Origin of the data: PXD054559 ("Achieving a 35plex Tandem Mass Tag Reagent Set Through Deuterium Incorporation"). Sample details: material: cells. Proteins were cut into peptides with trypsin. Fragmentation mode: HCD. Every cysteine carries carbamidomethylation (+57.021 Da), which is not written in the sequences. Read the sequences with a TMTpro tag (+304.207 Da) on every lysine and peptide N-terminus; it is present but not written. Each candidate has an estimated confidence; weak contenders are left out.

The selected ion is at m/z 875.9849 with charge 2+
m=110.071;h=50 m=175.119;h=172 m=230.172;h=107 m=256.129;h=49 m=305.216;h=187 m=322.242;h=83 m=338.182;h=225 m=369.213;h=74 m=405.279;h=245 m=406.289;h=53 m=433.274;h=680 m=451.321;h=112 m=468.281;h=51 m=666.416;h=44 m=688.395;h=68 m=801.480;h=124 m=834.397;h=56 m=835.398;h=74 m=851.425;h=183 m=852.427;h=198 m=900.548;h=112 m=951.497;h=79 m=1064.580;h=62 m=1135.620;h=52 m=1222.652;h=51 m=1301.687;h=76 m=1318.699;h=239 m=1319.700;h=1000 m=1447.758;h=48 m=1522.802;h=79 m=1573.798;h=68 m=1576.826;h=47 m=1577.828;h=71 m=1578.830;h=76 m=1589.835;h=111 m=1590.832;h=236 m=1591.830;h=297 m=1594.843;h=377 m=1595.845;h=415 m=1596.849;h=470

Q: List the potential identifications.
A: QPSALVPSVTEYR
Confidence in the match: 0.99

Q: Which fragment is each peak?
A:
- 175.12: y1
- 256.13: PSA internal
- 305.22: whole tag
- 338.18: y2
- 369.21: PSAL internal
- 405.28: a1
- 433.27: b1
- 468.28: PSALV internal
- 688.40: b4
- 801.48: b5
- 834.40: y7-NH3
- 851.43: y7
- 852.43: y7 13C
- 900.55: b6
- 1318.70: y12

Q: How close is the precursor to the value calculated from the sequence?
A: Computed m/z 875.9866, giving -1.9 ppm error.